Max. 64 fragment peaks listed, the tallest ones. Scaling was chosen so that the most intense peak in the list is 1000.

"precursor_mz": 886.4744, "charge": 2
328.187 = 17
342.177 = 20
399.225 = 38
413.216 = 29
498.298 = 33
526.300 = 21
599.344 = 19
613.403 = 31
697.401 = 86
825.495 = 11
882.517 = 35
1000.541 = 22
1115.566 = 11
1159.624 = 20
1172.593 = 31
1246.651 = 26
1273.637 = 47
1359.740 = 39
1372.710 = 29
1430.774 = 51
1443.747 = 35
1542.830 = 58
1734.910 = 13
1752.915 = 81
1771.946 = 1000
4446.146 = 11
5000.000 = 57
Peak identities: 697.401: y6+ | 825.495: y7+ +K | 882.517: y8+ +G | 1159.624: y10+ +NY | 1771.946: prec+
Top hit: NNVTLANYGKPTPVQR - 90%
Modified residues: none
Chemical formula: C77H126N24O24
Intensity explained: 62%
Bonds covered: 4 of 15
Further peaks fit a co-eluting peptide: EVVAVTGDGTNDGPALKK/2 at m/z 885.97, with 328.187: b3+ | 399.225: b4+ | 599.344: b6+ | 613.403: y6+ | 1000.541: y10+ | 1115.566: y11+ | 1172.593: y12+ | 1273.637: y13+ | 1372.710: y14+ | 1443.747: y15+

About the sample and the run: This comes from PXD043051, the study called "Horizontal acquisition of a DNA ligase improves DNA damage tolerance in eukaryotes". This one is from Adineta vaga. Protease: trypsin. MS/MS acquired on timsTOF Pro.